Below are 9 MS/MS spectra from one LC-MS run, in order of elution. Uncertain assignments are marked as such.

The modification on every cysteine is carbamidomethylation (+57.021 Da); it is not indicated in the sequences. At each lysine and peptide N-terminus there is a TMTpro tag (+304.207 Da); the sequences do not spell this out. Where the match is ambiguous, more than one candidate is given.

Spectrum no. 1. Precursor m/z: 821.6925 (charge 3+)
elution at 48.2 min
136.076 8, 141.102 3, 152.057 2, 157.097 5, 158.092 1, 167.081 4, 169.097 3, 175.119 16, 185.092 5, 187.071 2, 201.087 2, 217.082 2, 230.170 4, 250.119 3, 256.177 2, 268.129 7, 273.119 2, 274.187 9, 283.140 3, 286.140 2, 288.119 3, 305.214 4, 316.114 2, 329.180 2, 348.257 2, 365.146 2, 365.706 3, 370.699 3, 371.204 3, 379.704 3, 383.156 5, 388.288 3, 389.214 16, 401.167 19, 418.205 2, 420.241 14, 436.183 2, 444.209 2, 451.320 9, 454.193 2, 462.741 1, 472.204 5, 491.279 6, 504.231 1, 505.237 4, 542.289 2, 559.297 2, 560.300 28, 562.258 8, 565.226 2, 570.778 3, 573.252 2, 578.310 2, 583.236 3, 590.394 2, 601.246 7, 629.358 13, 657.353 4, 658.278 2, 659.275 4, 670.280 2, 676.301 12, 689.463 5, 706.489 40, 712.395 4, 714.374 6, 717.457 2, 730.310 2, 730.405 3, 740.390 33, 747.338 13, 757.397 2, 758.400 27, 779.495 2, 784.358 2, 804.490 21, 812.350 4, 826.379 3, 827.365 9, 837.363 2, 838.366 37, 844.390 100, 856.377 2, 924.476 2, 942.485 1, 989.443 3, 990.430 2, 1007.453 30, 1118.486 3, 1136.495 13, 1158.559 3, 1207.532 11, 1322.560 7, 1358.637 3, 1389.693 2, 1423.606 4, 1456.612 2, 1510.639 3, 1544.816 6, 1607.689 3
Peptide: DAS[+79.9663]PTPSTDAEYPANGSGADR, very strong, 99%
Elemental formula: C92[13C]7H153N26[15N]2O43P
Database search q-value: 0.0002
Assignments: 136.076 imm(Y) | 141.102 int. PA-28 | 157.097 int. PS-28 | 158.092 y1-17 | 167.081 int. PS-18 | 169.097 int. PA | 175.119 y1 | 185.092 int. PS | 187.071 int. DA | 201.087 int. AE | 217.082 int. TD | 268.129 int. TPS-18 | 273.119 y2-17 | 283.140 int. PAN | 286.140 int. TPS | 288.119 int. TDA | 305.214 intact tag | 316.114 int. DAE | 401.167 int. PSTD | 418.205 y4 | 420.241 b1 | 472.204 int. PSTDA | 491.279 b2 | 504.231 y10^2 | 505.237 y5 | 560.300 b3-98 | 562.258 y6 | 601.246 int. PSTDAE | 657.353 b4-98 | 658.278 b3 | 659.275 y7-17 | 676.301 y7 | 730.310 y8-17 | 747.338 y8 | 758.400 b5-98 | 826.379 y9-18 | 827.365 y9-17 | 838.366 b5-18 | 844.390 y9 | 856.377 b5 | 942.485 b7-98 | 989.443 y10-18 | 990.430 y10-17 | 1007.453 y10 | 1118.486 y11-18 | 1136.495 y11 | 1158.559 b9-98 | 1207.532 y12 | 1322.560 y13 | 1358.637 b11-98 | 1423.606 y14 | 1456.612 b11 | 1510.639 y15 | 1607.689 y16

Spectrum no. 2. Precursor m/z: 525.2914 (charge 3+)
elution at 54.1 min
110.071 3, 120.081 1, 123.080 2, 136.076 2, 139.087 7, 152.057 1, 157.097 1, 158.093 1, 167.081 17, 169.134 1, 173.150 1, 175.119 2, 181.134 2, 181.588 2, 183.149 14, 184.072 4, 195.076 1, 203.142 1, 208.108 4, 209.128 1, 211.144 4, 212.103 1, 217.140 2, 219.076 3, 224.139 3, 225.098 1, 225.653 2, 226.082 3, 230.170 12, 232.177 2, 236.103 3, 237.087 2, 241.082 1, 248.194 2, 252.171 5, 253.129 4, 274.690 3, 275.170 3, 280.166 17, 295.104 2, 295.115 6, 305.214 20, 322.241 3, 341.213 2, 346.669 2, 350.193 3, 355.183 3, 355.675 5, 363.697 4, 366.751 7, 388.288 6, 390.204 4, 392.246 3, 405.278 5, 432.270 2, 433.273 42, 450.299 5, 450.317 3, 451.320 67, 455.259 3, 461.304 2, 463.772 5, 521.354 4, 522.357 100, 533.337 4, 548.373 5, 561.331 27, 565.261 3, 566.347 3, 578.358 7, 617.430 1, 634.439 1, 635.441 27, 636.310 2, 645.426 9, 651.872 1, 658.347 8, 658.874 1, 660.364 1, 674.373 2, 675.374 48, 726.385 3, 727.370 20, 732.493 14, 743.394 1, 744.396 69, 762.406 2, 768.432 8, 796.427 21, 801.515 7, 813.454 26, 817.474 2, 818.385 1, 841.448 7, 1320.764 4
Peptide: QQNS[+79.9663]PLAK, very strong, 99%
Elemental formula: C53[13C]14H115N14[15N]4O22P
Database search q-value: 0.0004
Assignments: 183.149 int. PL-28 | 211.144 int. PL | 305.214 intact tag | 366.751 y4^2 | 405.278 a1 | 433.273 b1 | 451.320 y1 | 522.357 y2 | 533.337 a2 | 561.331 b2 | 617.430 y3-18 | 635.441 y3 | 658.347 b3-17 | 675.374 b3 | 732.493 y4 | 744.396 b4-98 | 801.515 y5-98 | 841.448 b5-98

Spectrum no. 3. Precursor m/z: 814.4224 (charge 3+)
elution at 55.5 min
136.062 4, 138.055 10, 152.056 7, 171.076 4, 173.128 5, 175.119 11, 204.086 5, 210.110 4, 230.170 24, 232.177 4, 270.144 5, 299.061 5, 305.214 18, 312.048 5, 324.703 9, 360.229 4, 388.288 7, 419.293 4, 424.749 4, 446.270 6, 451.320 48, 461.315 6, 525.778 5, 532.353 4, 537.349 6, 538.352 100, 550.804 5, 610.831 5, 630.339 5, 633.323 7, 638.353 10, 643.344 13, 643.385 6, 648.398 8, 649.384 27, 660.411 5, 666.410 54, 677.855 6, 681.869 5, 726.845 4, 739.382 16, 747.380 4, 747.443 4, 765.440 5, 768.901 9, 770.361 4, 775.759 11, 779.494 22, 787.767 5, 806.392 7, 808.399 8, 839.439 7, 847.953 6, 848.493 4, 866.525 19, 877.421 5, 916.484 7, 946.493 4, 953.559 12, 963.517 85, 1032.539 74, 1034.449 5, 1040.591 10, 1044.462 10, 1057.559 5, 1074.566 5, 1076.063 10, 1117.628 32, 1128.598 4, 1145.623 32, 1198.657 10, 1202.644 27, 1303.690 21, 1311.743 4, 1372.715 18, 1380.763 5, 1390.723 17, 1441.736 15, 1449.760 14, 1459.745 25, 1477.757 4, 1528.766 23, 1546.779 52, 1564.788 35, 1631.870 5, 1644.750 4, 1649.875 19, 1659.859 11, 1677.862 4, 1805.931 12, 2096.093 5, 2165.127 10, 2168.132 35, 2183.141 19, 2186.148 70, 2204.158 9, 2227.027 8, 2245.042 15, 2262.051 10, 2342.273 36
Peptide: RAQSTDSLGT[+79.9663]SSSLQSK, weak, 45%; alternatively RAQSTDS[+79.9663]LGTSSSLQSK, weak, 45%; alternatively RAQSTDSLGTS[+79.9663]SSLQSK, very weak, 5%
Assignments for the first candidate: 305.214 intact tag | 324.703 y3-18^2 | 424.749 b5^2 | 451.320 y1 | 461.315 b1 | 525.778 b7^2 | 532.353 b2 | 538.352 y2 | 610.831 b9^2 | 643.385 b3-17 | 648.398 y3-18 | 649.384 y3-17 | 660.411 b3 | 666.410 y3 | 739.382 b12-98^2 | 747.443 b4 | 779.494 y4 | 839.439 b14-98^2 | 848.493 b5 | 866.525 y5 | 946.493 b6-17 | 953.559 y6 | 963.517 b6 | 1032.539 b7-18 | 1040.591 y7 | 1145.623 b8-18 | 1202.644 b9-18 | 1303.690 b10-98 | 1380.763 y11-98 | 1390.723 b11-98 | 1477.757 b12-98 | 1564.788 b13-98 | 1644.750 b13-18 | 1677.862 b14-98 | 1805.931 b15-98

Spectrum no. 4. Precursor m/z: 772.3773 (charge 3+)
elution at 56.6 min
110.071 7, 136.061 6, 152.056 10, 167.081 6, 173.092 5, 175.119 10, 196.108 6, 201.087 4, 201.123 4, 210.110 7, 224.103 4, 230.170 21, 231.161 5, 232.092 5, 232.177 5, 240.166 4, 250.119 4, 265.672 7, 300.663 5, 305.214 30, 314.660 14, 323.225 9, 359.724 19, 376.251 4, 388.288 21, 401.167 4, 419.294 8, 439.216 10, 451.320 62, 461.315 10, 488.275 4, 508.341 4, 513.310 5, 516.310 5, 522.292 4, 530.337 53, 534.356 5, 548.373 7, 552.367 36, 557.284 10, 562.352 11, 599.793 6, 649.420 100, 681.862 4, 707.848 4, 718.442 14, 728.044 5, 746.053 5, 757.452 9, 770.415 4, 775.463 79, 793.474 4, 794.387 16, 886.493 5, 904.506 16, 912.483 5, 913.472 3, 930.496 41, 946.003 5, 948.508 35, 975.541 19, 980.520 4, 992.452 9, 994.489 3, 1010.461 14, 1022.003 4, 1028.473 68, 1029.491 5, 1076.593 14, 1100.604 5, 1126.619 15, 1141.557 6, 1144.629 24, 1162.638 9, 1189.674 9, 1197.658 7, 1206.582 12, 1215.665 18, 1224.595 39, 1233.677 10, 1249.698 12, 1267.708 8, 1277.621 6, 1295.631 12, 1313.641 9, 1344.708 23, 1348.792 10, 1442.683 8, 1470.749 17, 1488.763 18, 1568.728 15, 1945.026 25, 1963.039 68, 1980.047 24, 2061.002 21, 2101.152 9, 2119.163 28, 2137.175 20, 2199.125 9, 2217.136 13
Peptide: RS[+79.9663]PSTDITAEGS[+79.9663]PTK, very strong, 99%
Elemental formula: C79[13C]14H159N21[15N]4O38P2
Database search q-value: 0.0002
Assignments: 173.092 int. TA | 201.087 int. AE | 231.161 b1^2 | 265.672 b2-98^2 | 305.214 intact tag | 314.660 b2^2 | 359.724 y4-98^2 | 401.167 int. PSTD | 451.320 y1 | 461.315 b1 | 488.275 y7-98^2 | 522.292 b7-98^2 | 530.337 b2-98 | 534.356 y2-18 | 552.367 y2 | 649.420 y3 | 718.442 y4-98 | 775.463 y5-98 | 794.387 b4-18 | 904.506 y6-98 | 930.496 b6-98 | 975.541 y7-98 | 1010.461 b6-18 | 1028.473 b6 | 1076.593 y8-98 | 1141.557 b7 | 1144.629 b8-98 | 1189.674 y9-98 | 1215.665 b9-98 | 1224.595 b8-18 | 1295.631 b9-18 | 1313.641 b9 | 1344.708 b10-98 | 1442.683 b10 | 1568.728 b12-98

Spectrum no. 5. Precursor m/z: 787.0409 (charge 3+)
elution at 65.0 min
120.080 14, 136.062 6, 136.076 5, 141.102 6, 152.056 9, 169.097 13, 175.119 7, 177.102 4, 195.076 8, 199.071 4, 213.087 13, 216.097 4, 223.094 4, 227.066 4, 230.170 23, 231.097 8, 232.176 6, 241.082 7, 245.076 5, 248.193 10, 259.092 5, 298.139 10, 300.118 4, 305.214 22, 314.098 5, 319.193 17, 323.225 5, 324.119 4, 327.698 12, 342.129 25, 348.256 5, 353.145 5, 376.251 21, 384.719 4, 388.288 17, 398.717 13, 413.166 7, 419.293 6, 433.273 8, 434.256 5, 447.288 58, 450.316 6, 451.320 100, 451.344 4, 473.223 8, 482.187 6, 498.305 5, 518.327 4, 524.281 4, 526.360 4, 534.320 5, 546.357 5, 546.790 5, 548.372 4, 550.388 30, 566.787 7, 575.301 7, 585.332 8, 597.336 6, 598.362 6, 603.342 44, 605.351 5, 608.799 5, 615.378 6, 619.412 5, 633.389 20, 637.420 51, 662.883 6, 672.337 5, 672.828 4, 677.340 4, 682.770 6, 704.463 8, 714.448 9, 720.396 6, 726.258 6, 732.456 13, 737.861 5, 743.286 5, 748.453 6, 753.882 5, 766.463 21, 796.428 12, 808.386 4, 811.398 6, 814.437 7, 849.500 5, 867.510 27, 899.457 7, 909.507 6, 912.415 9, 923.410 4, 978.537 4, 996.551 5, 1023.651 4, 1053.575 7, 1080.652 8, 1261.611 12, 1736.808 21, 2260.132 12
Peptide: AASS[+79.9663]PNLS[+79.9663]NGETESVK, very strong, 99%
Elemental formula: C80[13C]14H159N21[15N]4O40P2
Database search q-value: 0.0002
Assignments: 213.087 int. ET-18 | 231.097 int. ET | 305.214 intact tag | 348.256 a1 | 376.251 b1 | 419.293 a2 | 434.256 y5^2 | 447.288 b2 | 451.320 y1 | 534.320 b3 | 550.388 y2 | 575.301 y8-18^2 | 603.342 b4-98 | 619.412 y3-18 | 637.420 y3 | 748.453 y4-18 | 766.463 y4 | 814.437 b6-98 | 849.500 y5-18 | 867.510 y5 | 912.415 b6 | 978.537 y6-18 | 996.551 y6 | 1053.575 y7

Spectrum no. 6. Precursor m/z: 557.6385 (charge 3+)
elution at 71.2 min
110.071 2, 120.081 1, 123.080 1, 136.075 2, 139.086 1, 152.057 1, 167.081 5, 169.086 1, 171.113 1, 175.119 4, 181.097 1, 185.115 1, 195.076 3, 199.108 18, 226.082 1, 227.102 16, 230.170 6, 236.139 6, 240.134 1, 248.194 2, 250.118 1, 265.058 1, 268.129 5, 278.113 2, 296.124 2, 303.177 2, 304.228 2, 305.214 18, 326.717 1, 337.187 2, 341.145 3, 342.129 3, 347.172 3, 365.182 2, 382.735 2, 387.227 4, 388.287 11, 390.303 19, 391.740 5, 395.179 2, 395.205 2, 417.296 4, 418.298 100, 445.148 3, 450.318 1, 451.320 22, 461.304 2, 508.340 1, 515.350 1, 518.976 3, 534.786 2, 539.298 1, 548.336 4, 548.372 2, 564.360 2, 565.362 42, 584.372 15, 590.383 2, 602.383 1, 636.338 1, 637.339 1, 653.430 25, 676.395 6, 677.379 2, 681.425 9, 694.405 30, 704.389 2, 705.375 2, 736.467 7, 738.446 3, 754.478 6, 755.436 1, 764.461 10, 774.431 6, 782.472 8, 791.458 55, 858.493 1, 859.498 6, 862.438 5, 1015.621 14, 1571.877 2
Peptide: LPS[+79.9663]PTPENK, strong, 90%; alternatively LPSPT[+79.9663]PENK, very weak, 5%
Elemental formula: C59[13C]14H122N13[15N]4O24P
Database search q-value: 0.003
Assignments for the first candidate: 171.113 int. PT-28 | 181.097 int. PT-18 | 199.108 int. PT | 227.102 int. PE | 265.058 int. PS[+79.9663] | 305.214 intact tag | 341.145 int. PEN | 387.227 y4-18^2 | 390.303 a1 | 418.298 b1 | 451.320 y1 | 515.350 b2 | 548.336 y2-17 | 565.362 y2 | 584.372 b3-98 | 676.395 y3-18 | 677.379 y3-17 | 681.425 b4-98 | 694.405 y3 | 774.431 y4-17 | 782.472 b5-98 | 791.458 y4 | 862.438 b5-18

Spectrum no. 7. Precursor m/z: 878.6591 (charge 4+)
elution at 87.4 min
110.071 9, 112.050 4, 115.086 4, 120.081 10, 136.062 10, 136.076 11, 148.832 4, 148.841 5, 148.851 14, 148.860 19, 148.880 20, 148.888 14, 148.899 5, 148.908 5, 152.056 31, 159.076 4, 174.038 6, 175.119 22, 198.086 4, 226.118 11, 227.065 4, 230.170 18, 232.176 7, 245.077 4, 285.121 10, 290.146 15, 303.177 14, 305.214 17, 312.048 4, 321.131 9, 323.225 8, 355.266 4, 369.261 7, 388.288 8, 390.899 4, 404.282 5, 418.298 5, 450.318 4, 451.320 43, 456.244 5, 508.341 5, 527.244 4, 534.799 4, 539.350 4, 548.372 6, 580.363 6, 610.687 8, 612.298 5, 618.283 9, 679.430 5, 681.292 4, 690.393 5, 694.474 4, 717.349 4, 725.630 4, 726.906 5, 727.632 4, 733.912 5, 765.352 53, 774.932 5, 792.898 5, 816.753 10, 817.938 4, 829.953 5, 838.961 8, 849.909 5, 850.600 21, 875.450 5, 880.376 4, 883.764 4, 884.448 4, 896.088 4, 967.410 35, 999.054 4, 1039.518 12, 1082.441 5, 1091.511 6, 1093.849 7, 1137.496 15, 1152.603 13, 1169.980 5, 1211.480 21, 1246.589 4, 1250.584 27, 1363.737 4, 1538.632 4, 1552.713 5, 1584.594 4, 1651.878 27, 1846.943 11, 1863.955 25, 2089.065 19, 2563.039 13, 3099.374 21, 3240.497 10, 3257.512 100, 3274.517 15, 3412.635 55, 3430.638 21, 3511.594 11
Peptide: KLPELNWRS[+79.9663]DEEDEDSDFGEEQR, very strong, 99%
Elemental formula: C134[13C]14H226N35[15N]4O57P
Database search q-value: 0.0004
Assignments: 120.081 imm(F) | 175.119 y1 | 303.177 y2 | 305.214 intact tag | 369.261 b1^2 | 618.283 y5 | 765.352 y6 | 850.600 b2 | 880.376 y7 | 967.410 y8 | 1082.441 y9 | 1211.480 y10 | 1584.594 y13 | 3511.594 prec

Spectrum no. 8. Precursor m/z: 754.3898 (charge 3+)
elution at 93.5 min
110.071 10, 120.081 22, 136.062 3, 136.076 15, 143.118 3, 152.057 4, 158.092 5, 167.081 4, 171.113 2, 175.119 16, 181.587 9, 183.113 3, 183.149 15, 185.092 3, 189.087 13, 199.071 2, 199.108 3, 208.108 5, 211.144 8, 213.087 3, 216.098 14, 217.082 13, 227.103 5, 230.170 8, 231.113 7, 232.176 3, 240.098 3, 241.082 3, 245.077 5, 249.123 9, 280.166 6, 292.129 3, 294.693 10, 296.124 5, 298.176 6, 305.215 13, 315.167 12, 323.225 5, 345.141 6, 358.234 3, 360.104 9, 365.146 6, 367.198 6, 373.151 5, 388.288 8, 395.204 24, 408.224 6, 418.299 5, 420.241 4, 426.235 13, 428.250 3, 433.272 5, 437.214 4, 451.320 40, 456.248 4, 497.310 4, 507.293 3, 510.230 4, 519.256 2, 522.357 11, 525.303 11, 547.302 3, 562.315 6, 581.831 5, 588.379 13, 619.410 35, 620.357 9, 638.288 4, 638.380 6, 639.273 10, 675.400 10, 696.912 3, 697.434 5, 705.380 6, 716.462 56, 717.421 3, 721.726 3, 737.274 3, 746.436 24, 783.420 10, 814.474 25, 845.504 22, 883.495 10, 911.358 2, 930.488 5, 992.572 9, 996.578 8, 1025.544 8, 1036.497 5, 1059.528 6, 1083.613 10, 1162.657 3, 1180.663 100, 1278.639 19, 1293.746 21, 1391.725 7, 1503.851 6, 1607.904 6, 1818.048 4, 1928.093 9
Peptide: QELAVFCS[+79.9663]PEPPAK, very strong, 99%
Elemental formula: C86[13C]14H160N19[15N]4O31PS
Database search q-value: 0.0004
Assignments: 120.081 imm(F) | 305.215 intact tag | 433.272 b1 | 451.320 y1 | 522.357 y2 | 562.315 b2 | 619.410 y3 | 675.400 b3 | 716.462 y4 | 721.726 prec-98^3 | 746.436 b4 | 845.504 b5 | 992.572 b6

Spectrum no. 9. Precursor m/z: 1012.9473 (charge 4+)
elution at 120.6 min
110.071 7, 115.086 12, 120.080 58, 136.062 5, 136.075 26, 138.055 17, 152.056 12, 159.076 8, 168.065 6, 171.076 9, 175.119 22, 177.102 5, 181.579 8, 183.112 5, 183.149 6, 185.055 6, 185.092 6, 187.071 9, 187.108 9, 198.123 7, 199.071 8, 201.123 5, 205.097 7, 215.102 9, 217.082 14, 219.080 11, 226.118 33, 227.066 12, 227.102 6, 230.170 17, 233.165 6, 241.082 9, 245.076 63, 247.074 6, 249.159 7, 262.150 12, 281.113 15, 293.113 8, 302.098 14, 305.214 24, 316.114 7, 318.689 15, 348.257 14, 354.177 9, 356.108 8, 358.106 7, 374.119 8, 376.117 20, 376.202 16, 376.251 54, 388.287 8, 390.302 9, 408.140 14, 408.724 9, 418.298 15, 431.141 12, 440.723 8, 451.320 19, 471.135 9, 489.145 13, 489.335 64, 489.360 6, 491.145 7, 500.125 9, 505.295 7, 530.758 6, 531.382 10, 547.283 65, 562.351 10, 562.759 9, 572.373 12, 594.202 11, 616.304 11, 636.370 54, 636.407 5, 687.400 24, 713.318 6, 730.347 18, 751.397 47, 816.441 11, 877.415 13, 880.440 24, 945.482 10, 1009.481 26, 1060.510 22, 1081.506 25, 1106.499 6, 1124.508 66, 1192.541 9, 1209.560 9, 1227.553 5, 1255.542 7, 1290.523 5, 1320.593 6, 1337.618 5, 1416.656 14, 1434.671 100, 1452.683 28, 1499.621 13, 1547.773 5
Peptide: ALM[+15.9949]DEEDMEDVVDADEYLIPQQGFFNS[+79.9663]PSTSR, very strong, 99%
Elemental formula: C164[13C]7H260N39[15N]2O66PS2
Assignments: 120.080 imm(F) | 136.075 imm(Y) | 159.076 int. DA-28 | 175.119 y1 | 177.102 int. GF-28 | 185.092 int. PS | 187.071 int. DA | 187.108 int. DV-28 | 198.123 int. PQ-28 | 205.097 int. GF | 215.102 int. DV | 217.082 int. DE-28 | 219.080 int. DM-28 | 226.118 int. PQ | 227.066 int. DE-18 | 245.076 int. DE | 247.074 int. DM | 262.150 y2 | 293.113 int. EY | 302.098 int. DAD | 305.214 intact tag | 316.114 int. ADE | 348.257 a1 | 354.177 int. PQQ | 356.108 int. DEE-18 | 358.106 int. EDM-18 | 374.119 int. DEE | 376.117 int. EDM | 376.251 b1 | 408.140 int. DEY | 431.141 int. DADE | 489.145 int. DEED | 489.335 b2 | 491.145 int. DMED | 547.283 y5 | 572.373 b3-64 | 616.304 y6-98 | 636.370 b3 | 687.400 b4-64 | 730.347 y7-98 | 751.397 b4 | 816.441 b5-64 | 877.415 y8-98 | 880.440 b5 | 945.482 b6-64 | 1009.481 b6 | 1060.510 b7-64 | 1081.506 y10-98 | 1106.499 b7-18 | 1124.508 b7 | 1209.560 y11-98 | 1227.553 a8 | 1255.542 b8 | 1290.523 y11-17 | 1320.593 b9-64 | 1337.618 y12-98 | 1434.671 y13-98 | 1499.621 b10

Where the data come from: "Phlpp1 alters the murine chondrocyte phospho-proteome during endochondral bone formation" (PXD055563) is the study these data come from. The sample was taken from Mus musculus. Recorded for this sample: material: chondrocytes; extract: phosphopeptide enriched (Fe-NTA); fraction: 10. enzyme=trypsin. What were the spectra measured on? Orbitrap Fusion Lumos.